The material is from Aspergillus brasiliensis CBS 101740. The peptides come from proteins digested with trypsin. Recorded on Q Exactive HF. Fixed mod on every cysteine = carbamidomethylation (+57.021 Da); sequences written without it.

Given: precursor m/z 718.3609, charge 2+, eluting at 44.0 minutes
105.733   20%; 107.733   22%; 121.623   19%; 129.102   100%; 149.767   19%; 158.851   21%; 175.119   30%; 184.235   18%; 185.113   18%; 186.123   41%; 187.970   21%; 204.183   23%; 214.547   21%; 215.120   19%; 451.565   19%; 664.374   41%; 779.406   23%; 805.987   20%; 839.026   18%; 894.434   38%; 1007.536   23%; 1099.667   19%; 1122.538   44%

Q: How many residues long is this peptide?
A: The peptide has 12 residues.

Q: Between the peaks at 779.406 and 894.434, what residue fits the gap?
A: The separation is 115.028, consistent with aspartate (D) at residue mass 115.027.

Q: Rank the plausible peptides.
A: GKQDLDDFLQTR [0.99]

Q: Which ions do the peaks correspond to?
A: 175.12 is y1; 664.37 is y5; 779.41 is y6; 894.43 is y7; 1122.54 is y9; 186.12 is b2